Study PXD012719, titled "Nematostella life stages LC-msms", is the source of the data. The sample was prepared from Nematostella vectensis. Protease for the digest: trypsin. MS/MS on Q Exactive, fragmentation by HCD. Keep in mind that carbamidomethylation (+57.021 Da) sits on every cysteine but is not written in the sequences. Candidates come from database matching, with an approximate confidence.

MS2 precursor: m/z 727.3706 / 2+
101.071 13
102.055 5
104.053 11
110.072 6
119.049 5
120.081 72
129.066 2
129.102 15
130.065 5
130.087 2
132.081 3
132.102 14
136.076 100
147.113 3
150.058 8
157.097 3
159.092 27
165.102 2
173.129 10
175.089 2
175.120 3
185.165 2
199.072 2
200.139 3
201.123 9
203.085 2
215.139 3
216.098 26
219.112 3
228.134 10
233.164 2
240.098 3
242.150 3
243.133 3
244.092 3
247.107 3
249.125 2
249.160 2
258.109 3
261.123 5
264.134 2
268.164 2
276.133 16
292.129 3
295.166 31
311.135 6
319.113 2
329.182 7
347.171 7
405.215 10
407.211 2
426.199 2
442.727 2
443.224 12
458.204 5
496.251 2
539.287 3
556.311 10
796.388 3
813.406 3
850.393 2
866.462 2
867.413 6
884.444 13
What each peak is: 101.071: Q immonium, 102.055: E immonium, 120.081: F immonium, 132.102: y1, 136.076: Y immonium, 199.072: b2-NH3, 200.139: internal-NI-CO, 215.139: internal-IE-CO, 216.098: b2, 219.112: internal-AF, 228.134: internal-NI, 240.098: internal-EQ-H2O, 243.133: internal-IE, 258.109: internal-EQ, 264.134: internal-QY-CO, 276.133: internal-FQ, 292.129: internal-QY, 295.166: y2, 329.182: b3, 347.171: internal-QAF, 405.215: y3-H2O, 426.199: b4-NH3, 443.224: b4, 539.287: b5-NH3, 556.311: b5, 796.388: b7-NH3, 813.406: b7, 867.413: b8-NH3, 884.444: b8
Leading candidate: TNINIEQAFQYL (99%)
Monoisotopic mass: 1452.7249 Da; Explained intensity: 70%; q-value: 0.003; Protein: Ras-related protein Rab-10 (NEMVEDRAFT_v1g160457, A7RMA6); Location: 155-166; Order not fixed by the main ion series: T1-N2, E6-Q7, F9-Q10